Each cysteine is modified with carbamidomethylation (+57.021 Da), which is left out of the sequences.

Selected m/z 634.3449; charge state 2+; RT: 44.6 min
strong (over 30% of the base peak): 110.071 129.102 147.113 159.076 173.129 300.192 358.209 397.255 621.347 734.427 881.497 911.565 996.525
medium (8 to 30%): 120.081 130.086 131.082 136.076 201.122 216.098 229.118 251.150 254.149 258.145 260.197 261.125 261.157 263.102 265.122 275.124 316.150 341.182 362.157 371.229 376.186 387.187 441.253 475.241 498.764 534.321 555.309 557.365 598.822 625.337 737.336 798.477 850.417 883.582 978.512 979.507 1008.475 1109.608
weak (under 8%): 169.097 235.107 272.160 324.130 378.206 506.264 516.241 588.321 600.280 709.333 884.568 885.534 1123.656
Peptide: ASIDFLSHHLK
Confidence: 0.99
Modifications: none | Monoisotopic mass: 1266.6721 Da | Mass error: +2.5 ppm | Cleavages seen: 9 of 10 | Protein: Insulin receptor substrate 2 (IRS2, Q9Y4H2) | Residues: 1321-1331 | Precursor neutral mass: 1266.675 Da
Peak annotations:
ion	m/z
immonium H	110.071
immonium F	120.081
y1-H2O	129.102
y1-NH3	130.086
a2	131.082
y1	147.113
b2	159.076
SI-CO internal	173.129
SI internal	201.122
ID internal	229.118
DF-CO internal	235.107
HL internal	251.150
b3-H2O	254.149
y2	260.197
FL internal	261.157
DF internal	263.102
b3	272.160
HH internal	275.124
SID internal	316.150
SHH internal	362.157
IDF internal	376.186
b4	387.187
y3	397.255
y7^2	441.253
LSHH internal	475.241
y8^2	498.764
b5-H2O	516.241
y9^2	555.309
y10^2	598.822
y5	621.347
parent-H2O^2	625.337
y6	734.427
y7	881.497
y8-H2O	978.512
y8-NH3	979.507
y8	996.525
y9	1109.608

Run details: This one is from Homo sapiens. Sample details: strain: SUP-B15; material: cells; extract: HLA class I bound peptides (immunoprecipitation); method: Q Exactive. Which fragmentation method? HCD.